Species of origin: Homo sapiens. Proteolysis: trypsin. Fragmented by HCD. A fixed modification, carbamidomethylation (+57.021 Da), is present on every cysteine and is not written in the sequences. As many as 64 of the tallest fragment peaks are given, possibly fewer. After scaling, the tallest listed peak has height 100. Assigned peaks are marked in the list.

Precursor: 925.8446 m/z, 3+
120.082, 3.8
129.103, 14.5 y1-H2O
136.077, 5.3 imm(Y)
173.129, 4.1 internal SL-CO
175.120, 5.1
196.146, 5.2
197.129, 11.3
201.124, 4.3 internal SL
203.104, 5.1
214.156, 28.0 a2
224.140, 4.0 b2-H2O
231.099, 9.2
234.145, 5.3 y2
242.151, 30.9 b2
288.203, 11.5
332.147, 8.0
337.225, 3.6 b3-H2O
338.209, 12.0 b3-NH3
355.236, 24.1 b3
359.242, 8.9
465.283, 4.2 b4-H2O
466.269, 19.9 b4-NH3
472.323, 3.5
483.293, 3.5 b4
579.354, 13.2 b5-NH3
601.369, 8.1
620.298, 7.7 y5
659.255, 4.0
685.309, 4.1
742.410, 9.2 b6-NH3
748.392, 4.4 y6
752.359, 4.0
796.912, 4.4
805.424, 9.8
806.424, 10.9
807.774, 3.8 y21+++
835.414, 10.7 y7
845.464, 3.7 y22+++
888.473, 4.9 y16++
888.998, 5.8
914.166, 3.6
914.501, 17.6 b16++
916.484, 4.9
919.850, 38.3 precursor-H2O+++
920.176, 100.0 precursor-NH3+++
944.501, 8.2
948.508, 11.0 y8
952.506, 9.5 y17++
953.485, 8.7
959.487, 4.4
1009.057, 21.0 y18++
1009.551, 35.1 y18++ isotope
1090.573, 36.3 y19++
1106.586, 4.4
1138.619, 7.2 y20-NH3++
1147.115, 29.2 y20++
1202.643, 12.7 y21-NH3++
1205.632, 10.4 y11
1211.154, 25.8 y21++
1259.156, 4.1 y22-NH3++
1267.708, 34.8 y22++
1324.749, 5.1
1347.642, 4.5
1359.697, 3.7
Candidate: QLLQLYLQALEKEGSLLSKQEESK
Conf.: near certain
Elemental formula: C123H207N31O41 | Calculated monoisotopic mass: 2774.5066 Da | Precursor error: +1.9 ppm | Bonds covered: 13 of 23 | Source protein: DNA fragmentation factor subunit alpha (DFFA, O00273) | Protein's organism: Homo sapiens